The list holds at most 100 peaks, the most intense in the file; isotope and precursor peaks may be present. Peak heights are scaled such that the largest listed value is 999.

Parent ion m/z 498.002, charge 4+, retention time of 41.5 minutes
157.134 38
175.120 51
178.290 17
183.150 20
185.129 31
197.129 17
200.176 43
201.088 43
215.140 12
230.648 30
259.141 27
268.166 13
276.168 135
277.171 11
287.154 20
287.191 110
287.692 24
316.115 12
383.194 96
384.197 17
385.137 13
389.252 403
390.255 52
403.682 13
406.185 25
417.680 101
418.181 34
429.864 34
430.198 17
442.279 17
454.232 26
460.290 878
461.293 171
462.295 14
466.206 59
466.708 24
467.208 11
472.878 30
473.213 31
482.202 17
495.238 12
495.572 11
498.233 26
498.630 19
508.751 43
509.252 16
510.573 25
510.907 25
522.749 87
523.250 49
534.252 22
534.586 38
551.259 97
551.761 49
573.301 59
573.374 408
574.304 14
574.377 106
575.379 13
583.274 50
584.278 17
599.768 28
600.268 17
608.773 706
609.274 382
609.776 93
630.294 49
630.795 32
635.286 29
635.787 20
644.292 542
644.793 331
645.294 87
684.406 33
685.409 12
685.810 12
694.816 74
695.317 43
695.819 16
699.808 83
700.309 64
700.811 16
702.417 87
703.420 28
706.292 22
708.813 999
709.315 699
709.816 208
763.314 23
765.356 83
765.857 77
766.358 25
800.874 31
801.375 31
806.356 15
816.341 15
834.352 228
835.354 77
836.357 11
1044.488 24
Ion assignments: int. IA-CO at 157.134; y1 at 175.120; int. IA at 185.129; int. LT-H2O at 197.129; int. AE at 201.088; int. LT at 215.140; y4^2 at 230.648; y2-NH3 at 259.141; int. PLG at 268.166; y2 at 276.168; y2+i at 277.171; y5^2 at 287.191; y5^2+i at 287.692; int. DAE at 316.115; int. PLGD at 383.194; int. PLGD+i at 384.197; y3 at 389.252; y3+i at 390.255; b13^3 at 406.185; b9^2 at 417.680; b9^2+i at 418.181; b14^3 at 429.864; b14^3+i at 430.198; y4-H2O at 442.279; int. PLGDA at 454.232; y4 at 460.290; y4+i at 461.293; y4+2i at 462.295; b10^2 at 466.206; b10^2+i at 466.708; b10^2+2i at 467.208; b15^3 at 472.878; b15^3+i at 473.213; b5 at 482.202; b16^3 at 510.573; b16^3+i at 510.907; b11^2 at 522.749; b11^2+i at 523.250; b17^3 at 534.252; b17^3+i at 534.586; b12^2 at 551.259; b12^2+i at 551.761; y5 at 573.374; y5+i at 574.377; y5+2i at 575.379; int. PLGDAE at 583.274; int. PLGDAE+i at 584.278; b13-H2O^2 at 599.768; b13-H2O^2+i at 600.268; b13^2 at 608.773; b13^2+i at 609.274; b13^2+2i at 609.776; b14-H2O^2 at 635.286; b14-H2O^2+i at 635.787; b14^2 at 644.292; b14^2+i at 644.793; b14^2+2i at 645.294; y6-H2O at 684.406; y6-H2O+i at 685.409; b15-H2O^2 at 699.808; b15-H2O^2+i at 700.309; b15-H2O^2+2i at 700.811; y6 at 702.417; y6+i at 703.420; b7 at 706.292; b15^2 at 708.813; b15^2+i at 709.315; b15^2+2i at 709.816; b8 at 763.314; b16^2 at 765.356; b16^2+i at 765.857; b16^2+2i at 766.358; b17^2 at 800.874; b17^2+i at 801.375; a9 at 806.356; b9-H2O at 816.341; b9 at 834.352; b9+i at 835.354; b9+2i at 836.357; b11 at 1044.488
Leading candidate: AGTHDSHGAPLGDAEIALTR, 99%
Modifications: none; Elemental formula: C83H133N27O30; Theoretical neutral mass: 1987.9712 Da; Explained intensity: 94%; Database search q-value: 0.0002; Protein: Transketolase 1 (tktA, P27302); Location: 255-274; Taxon: Escherichia coli; Measured neutral mass: 1987.979 Da

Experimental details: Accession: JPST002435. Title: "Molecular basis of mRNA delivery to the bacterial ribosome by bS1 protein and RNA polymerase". The specimen is from Escherichia coli. Sample conditions: fraction: peptide SEC fraction 9. Digest: trypsin. The fragmentation method was HCD, and the measurements were made on Orbitrap Fusion Lumos.